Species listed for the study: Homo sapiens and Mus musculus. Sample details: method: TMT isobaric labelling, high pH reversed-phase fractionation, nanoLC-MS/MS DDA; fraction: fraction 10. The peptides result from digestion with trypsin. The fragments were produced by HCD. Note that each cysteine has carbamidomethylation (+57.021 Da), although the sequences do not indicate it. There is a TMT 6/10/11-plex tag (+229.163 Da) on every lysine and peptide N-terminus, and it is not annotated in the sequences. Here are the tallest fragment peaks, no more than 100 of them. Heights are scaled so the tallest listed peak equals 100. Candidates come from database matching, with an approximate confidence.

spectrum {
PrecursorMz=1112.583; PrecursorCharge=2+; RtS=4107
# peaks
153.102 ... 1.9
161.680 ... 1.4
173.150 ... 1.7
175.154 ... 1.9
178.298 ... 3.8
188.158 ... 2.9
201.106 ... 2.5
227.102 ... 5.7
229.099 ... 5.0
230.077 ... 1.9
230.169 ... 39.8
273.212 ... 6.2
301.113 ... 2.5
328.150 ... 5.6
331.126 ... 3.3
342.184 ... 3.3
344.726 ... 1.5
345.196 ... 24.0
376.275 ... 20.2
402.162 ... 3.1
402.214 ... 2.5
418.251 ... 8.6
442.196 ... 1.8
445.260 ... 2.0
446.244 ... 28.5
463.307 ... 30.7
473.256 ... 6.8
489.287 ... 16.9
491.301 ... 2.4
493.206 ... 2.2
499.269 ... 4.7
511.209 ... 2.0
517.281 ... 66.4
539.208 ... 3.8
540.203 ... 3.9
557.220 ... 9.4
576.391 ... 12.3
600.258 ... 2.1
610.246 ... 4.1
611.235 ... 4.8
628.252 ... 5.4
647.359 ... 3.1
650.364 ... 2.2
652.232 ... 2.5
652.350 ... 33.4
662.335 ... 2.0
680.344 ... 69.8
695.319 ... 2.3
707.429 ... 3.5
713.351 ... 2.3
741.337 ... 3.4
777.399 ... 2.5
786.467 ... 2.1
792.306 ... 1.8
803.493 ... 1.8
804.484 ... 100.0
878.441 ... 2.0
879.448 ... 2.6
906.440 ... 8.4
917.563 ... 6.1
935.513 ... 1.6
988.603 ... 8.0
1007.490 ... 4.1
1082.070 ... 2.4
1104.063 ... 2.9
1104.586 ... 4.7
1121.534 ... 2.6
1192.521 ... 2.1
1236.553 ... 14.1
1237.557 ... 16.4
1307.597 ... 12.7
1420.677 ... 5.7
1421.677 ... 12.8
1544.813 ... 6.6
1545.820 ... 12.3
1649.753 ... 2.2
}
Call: DTAYPETNDAIPMISK, probability 0.99
Modifications: only the fixed ones
Share of listed intensity explained: 84%
Observed mass: 2223.151 Da
Order not shown by the fragments: none
Fragment matches: 201.11: int. PM-CO, 227.10: int. PE, 229.10: int. PM, 230.08: int. ND, 230.17: cleaved tag, 301.11: int. NDA, 328.15: int. PET, 331.13: int. TND, 342.18: int. IPM, 345.20: b1, 376.28: y1, 402.16: int. TNDA, 418.25: a2, 442.20: int. PETN, 446.24: b2, 463.31: y2, 489.29: a3, 499.27: b3-H2O, 517.28: b3, 557.22: int. PETND, 576.39: y3, 628.25: int. PETNDA, 652.35: a4, 662.34: b4-H2O, 680.34: b4, 707.43: y4, 777.40: b5, 786.47: y5-H2O, 804.48: y5, 878.44: a6, 906.44: b6, 917.56: y6, 988.60: y7, 1007.49: b7, 1104.06: p-NH3^2, 1121.53: b8, 1236.55: b9, 1237.56: b9 13C, 1307.60: b10, 1420.68: b11, 1544.81: y12